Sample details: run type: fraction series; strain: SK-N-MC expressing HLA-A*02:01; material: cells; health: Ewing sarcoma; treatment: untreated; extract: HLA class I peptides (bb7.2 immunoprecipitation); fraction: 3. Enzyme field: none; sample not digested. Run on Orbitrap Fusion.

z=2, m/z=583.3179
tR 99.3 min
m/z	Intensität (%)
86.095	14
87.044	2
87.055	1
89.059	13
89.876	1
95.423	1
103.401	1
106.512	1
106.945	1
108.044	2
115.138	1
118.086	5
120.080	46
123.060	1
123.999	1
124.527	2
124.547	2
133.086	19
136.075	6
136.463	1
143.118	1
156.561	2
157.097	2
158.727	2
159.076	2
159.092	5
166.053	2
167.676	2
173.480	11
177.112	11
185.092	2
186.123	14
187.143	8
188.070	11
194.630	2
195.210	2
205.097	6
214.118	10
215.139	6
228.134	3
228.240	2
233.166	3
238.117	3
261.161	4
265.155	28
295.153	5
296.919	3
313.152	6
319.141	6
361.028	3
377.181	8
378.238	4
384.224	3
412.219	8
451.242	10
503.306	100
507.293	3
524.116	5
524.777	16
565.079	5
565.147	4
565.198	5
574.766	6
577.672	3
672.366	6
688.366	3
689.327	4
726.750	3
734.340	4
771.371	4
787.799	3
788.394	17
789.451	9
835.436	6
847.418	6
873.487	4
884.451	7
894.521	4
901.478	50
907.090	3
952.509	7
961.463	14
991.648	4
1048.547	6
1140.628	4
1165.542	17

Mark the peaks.
901.478: b9, 120.080: immonium F, 265.155: y2, 788.394: b8, 86.095: immonium L/I, 186.123: a2, 214.118: b2, 789.451: y8, 412.219: internal PSAGV, 377.181: b3, 952.509: y9, 884.451: b9-NH3, 136.075: immonium Y, 1048.547: b10, 313.152: internal PSAG, 118.086: y1, 378.238: y3, 873.487: a9, 771.371: b8-NH3, 689.327: b7, 228.134: internal AGV, 87.055: a1

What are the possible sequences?
* NVYPSAGVLFV (prob. 99%)

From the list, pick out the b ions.
b2, b3, b7, b8, b9 and b10.